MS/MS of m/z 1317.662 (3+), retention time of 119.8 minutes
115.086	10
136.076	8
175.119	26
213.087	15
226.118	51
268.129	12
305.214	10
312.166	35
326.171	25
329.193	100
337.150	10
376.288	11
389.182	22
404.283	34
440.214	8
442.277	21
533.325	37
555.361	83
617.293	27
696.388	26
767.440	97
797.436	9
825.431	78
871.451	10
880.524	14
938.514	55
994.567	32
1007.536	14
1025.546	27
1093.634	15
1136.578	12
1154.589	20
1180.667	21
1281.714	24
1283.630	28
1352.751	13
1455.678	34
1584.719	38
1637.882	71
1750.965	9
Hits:
  [+304.2071]-VEYELSEEGDEPQYLDLPSTATSVNIPDLLPGR (0.99)
Modifications: a TMTpro tag on the N-terminus; Elemental formula: C168[13C]7H273N39[15N]2O62; Share of listed intensity explained: 96%; Bond coverage: 23 of 32; Observed mass: 3949.964 Da; Order not fixed by the main ion series: G9-D10, P12-D16, P18-T20, P27-D28, P31-G32
Interpreted peaks:
115.086	10 [?]
136.076	8 [Y immonium]
175.119	26 [y(1)]
213.087	15 [internal-PD]
226.118	51 [internal-PQ]
268.129	12 [?]
305.214	10 [intact tag]
312.166	35 [y(3)-NH3]
326.171	25 [internal-DLP]
329.193	100 [y(3)]
337.150	10 [?]
376.288	11 [a(1)]
389.182	22 [internal-PQY]
404.283	34 [b(1)]
440.214	8 [internal-NIPD]
442.277	21 [y(4)]
533.325	37 [b(2)]
555.361	83 [y(5)]
617.293	27 [internal-PQYLD]
696.388	26 [b(3)]
767.440	97 [y(7)]
797.436	9 [a(4)]
825.431	78 [b(4)]
871.451	10 [?]
880.524	14 [y(8)]
938.514	55 [b(5)]
994.567	32 [y(9)]
1007.536	14 [b(6)-H2O]
1025.546	27 [b(6)]
1093.634	15 [y(10)]
1136.578	12 [b(7)-H2O]
1154.589	20 [b(7)]
1180.667	21 [y(11)]
1281.714	24 [y(12)]
1283.630	28 [b(8)]
1352.751	13 [y(13)]
1455.678	34 [b(10)]
1584.719	38 [b(11)]
1637.882	71 [y(16)]
1750.965	9 [y(17)]

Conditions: Source organism: Mus musculus. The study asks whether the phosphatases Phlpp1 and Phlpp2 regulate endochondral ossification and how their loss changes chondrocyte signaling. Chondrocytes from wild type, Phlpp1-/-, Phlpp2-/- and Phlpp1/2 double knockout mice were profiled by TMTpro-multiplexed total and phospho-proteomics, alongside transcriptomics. Experimental condition: material: chondrocytes; extract: total protein (unenriched); fraction: 07. Digestion enzyme: trypsin. The data come from Orbitrap Fusion Lumos.